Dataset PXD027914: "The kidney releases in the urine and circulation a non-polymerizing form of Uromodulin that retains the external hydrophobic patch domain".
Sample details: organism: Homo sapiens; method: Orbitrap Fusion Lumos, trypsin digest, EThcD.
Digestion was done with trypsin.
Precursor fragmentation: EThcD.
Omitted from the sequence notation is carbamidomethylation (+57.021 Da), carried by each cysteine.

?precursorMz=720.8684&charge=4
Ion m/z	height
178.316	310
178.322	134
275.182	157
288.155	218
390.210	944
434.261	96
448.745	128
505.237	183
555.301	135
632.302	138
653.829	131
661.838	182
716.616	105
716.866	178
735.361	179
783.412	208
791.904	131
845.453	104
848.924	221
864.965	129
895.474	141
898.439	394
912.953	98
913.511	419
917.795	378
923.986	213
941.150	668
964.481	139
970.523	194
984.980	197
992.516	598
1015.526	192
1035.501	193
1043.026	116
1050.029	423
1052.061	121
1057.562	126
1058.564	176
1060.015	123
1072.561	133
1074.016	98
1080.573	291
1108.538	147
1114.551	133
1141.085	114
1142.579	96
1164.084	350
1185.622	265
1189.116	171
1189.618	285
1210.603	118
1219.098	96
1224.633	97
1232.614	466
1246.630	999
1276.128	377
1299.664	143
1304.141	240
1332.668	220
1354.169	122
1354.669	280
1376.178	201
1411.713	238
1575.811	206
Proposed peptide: RTDDLPVVGSQNLYLTGHDEVHSLSK (confidence 99%)
Modified residues: none
Formula: C124H198N36O43
Error: +1.1 ppm
Backbone bonds with an ion: 21 of 25
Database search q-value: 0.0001
Precursor neutral mass: 2879.444 Da
Residues the ladder does not order: L5-V8, L15-T16
Assigned peaks: 434.261 is y4 | 1108.538 is y10 | 661.838 is y12++ | 964.481 is y17++ | 555.301 is z5 | 783.412 is z7 | 898.439 is z8 | 1035.501 is z9 | 653.829 is z12++ | 735.361 is z13++ | 791.904 is z14++ | 848.924 is z15++ | 912.953 is z16++ | 984.980 is z18++ | 1189.116 is z22++ | 1246.630 is z23++ | 1304.141 is z24++ | 1354.669 is z25++ | 448.745 is b8++ | 275.182 is c2 | 390.210 is c3 | 505.237 is c4 | 913.511 is c8 | 970.523 is c9 | 1057.562 is c10 | 1185.622 is c11 | 1299.664 is c12 | 1575.811 is c14 | 895.474 is c16++ | 923.986 is c17++ | 992.516 is c18++ | 1050.029 is c19++ | 1114.551 is c20++ | 1164.084 is c21++ | 1232.614 is c22++ | 1276.128 is c23++ | 1332.668 is c24++ | 1376.178 is c25++ | 917.795 is c25+++ | 1354.169 is y25-NH3++ | 716.616 is precursor-NH3++++ | 288.155 is internal-SLS | 716.866 is precursor-NH3++++ isotope | 1189.618 is z22++ isotope